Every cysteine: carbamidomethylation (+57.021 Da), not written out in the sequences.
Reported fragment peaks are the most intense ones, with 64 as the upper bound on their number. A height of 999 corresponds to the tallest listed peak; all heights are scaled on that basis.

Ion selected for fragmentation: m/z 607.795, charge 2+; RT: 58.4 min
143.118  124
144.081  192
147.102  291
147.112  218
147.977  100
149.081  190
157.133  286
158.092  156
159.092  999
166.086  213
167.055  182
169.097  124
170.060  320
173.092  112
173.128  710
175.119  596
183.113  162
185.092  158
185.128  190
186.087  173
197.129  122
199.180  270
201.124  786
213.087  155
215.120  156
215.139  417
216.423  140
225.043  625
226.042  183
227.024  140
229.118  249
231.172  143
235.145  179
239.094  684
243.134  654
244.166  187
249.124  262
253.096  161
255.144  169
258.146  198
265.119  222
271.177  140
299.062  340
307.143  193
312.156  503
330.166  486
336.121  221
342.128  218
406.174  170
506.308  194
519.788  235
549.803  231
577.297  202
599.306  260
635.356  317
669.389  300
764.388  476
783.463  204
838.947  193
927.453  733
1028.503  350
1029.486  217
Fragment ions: y1 +R (175.119) | y4 +FAL (506.308) | y5 +E (635.356) | y6 +E (764.388) | y7 +Y (927.453) | y8 +T (1028.503) | y1-NH3 (158.092) | y2-NH3 (271.177) | immonium W (159.092)
Candidate sequences:
#1 WTYEEFALR: 99%
PTMs: none
Molecular formula: C58H79N13O16
Calculated monoisotopic mass: 1213.5768 Da
Matched intensity: 22%
Backbone bonds with an ion: 6 of 8
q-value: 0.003
Organism: Madurella mycetomatis
Precursor neutral mass: 1213.575 Da

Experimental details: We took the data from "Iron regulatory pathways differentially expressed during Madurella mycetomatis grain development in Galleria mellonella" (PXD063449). In terms of species, the sample is from Madurella mycetomatis. Conditions of this sample: strain: MM55; material: mycelia; treatment: iron limitation; time: 7 days; medium: iron-deplete yeast nitrogen base with glucose and glutamine, pH 6.5; extract: SDS lysate, FASP tryptic digest. Protease: trypsin. MS instrument: Q Exactive | fragmentation: HCD.